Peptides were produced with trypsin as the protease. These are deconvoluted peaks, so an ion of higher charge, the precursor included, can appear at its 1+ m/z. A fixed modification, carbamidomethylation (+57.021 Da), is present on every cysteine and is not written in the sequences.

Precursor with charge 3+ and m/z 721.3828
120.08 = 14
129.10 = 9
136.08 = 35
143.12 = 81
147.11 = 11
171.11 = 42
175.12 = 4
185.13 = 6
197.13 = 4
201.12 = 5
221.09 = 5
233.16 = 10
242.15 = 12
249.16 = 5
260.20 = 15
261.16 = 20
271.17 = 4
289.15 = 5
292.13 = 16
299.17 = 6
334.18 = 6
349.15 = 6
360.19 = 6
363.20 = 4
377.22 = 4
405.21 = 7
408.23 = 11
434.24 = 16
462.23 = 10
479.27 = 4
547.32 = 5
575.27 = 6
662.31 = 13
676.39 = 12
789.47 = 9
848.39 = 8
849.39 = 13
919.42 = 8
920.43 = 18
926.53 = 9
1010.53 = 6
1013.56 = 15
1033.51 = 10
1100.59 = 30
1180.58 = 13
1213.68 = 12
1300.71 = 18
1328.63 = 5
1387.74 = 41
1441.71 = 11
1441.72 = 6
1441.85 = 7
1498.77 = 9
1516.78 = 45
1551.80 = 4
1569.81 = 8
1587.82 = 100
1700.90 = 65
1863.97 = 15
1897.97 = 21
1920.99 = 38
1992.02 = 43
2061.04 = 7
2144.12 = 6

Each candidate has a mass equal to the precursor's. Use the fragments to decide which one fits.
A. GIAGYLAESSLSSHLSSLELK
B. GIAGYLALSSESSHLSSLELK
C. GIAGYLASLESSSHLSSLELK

A fits best.

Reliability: 99%
Identified fragments: 129.10 -> y1-H2O, 136.08 -> imm. Y, 143.12 -> a2, 147.11 -> y1, 171.11 -> b2, 185.13 -> IA internal, 201.12 -> SL internal, 221.09 -> GY internal, 242.15 -> b3, 260.20 -> y2, 271.17 -> a4, 292.13 -> AGY internal, 299.17 -> b4, 334.18 -> GYL internal, 405.21 -> IAGY internal, 434.24 -> a5, 462.23 -> b5, 676.39 -> y6, 789.47 -> y7, 926.53 -> y8, 1013.56 -> y9, 1100.59 -> y10, 1213.68 -> y11, 1300.71 -> y12, 1387.74 -> y13, 1498.77 -> y14-H2O, 1516.78 -> y14, 1569.81 -> y15-H2O, 1587.82 -> y15, 1700.90 -> y16, 1863.97 -> y17, 1920.99 -> y18, 1992.02 -> y19